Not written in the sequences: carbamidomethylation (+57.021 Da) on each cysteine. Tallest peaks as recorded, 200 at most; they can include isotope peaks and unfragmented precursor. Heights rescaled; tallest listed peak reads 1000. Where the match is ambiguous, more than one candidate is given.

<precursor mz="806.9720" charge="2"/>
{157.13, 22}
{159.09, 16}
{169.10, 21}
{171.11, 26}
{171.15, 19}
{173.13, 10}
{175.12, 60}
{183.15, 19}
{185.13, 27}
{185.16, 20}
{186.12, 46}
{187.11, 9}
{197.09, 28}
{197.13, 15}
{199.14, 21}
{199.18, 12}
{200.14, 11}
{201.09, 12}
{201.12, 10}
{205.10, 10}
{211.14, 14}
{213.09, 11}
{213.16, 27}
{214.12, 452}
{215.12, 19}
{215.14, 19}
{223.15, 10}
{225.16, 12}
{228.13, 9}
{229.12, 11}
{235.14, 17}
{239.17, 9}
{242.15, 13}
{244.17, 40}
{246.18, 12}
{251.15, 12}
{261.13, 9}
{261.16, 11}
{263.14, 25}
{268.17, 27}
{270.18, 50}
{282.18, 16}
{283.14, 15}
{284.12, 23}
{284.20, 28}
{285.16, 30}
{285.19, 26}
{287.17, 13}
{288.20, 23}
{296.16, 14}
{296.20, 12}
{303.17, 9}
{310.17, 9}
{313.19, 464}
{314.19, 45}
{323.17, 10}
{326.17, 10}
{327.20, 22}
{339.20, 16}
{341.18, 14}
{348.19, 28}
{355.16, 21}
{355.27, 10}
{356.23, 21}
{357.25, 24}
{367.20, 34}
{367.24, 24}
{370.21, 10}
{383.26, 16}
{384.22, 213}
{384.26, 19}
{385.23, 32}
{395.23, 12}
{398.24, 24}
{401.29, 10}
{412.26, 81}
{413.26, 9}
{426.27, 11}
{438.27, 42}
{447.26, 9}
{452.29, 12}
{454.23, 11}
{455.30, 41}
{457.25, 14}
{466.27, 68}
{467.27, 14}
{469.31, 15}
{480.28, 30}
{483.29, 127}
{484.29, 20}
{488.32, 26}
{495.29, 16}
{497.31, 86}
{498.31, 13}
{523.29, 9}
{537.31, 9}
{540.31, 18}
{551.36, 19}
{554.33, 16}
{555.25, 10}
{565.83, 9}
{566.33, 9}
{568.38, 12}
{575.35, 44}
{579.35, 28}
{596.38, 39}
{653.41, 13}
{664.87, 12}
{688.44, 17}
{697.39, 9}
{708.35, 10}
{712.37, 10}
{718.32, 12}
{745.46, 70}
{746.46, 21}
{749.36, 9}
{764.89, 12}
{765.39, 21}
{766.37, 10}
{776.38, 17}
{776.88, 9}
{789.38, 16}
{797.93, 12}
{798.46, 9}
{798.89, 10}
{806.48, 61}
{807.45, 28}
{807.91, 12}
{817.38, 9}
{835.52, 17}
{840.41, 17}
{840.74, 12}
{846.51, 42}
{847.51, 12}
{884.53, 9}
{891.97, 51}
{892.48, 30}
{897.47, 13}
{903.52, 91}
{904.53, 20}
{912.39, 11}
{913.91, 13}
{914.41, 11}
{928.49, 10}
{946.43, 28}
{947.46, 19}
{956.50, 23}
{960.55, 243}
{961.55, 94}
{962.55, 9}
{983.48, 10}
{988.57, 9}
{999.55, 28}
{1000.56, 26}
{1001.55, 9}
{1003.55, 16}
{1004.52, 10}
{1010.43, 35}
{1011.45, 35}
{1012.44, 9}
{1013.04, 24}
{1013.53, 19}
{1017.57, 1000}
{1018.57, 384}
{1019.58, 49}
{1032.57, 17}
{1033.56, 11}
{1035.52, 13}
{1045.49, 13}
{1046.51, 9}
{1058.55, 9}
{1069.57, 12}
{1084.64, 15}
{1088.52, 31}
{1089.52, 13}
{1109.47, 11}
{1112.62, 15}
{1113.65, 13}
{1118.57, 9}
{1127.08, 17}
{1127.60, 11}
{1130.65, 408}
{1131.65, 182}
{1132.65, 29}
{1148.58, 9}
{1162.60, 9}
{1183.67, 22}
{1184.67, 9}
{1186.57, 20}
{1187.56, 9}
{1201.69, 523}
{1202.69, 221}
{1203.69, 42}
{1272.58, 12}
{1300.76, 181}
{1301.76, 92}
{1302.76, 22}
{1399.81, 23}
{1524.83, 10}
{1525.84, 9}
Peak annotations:
internal AI-28: 157.13
internal VA: 171.11
internal VV-28: 171.15
internal LS-28: 173.13
y1: 175.12
internal AI: 185.13
a2: 186.12
b2-17: 197.09
internal VV: 199.14
internal LS: 201.12
b2: 214.12
b2+i: 215.12
internal IGG: 228.13
internal AIG: 242.15
internal VVA: 270.18
internal VAI: 284.20
internal IGGG: 285.16
a3: 285.19
y2: 288.20
b3-17: 296.16
b3: 313.19
b3+i: 314.19
internal VVAI: 383.26
internal NVVA: 384.22
y3-17: 384.26
internal NVVA+i: 385.23
b4-17: 395.23
y3: 401.29
b4: 412.26
b4+i: 413.26
a5: 455.30
b5-17: 466.27
b5-17+i: 467.27
b5: 483.29
b5+i: 484.29
y4: 488.32
y12^2: 565.83
y12^2+i: 566.33
a6: 568.38
y5: 575.35
b6-17: 579.35
b6: 596.38
y6: 688.44
y7: 745.46
y7+i: 746.46
prec-17^2: 798.46
y8: 846.51
y8+i: 847.51
y9: 903.52
y9+i: 904.53
y10: 960.55
y10+i: 961.55
y10+2i: 962.55
y11-18: 999.55
y11-18+i: 1000.56
y11-18+2i: 1001.55
y11: 1017.57
y11+i: 1018.57
y11+2i: 1019.58
y12: 1130.65
y12+i: 1131.65
y12+2i: 1132.65
y13-18: 1183.67
y13: 1201.69
y13+i: 1202.69
y13+2i: 1203.69
y14: 1300.76
y14+i: 1301.76
y14+2i: 1302.76
Peptide: VNVVAIGGGTGLSSLLR
ID confidence: very high
Modified residues: none
Molecular formula: C70H125N21O22
Calculated mass: 1611.9308 Da
Explained intensity: 74%
Backbone bonds with an ion: 15 of 16
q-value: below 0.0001
Protein: Putative gluconeogenesis factor (aq_778, O66974)
Residues: 4-20
Taxon: Aquifex aeolicus
Residues whose order the peaks leave open: V1-N2

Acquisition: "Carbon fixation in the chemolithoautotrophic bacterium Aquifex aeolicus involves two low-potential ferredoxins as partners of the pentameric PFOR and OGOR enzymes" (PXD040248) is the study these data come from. The specimen is from Aquifex aeolicus. Experimental condition: strain: VF5; material: cells; medium: SME mineral medium with thiosulfate under H2/CO2; time: late exponential phase; extract: total protein extract (5% SDS), S-Trap digestion. Digest: trypsin. Which instrument and fragmentation? Q Exactive and HCD.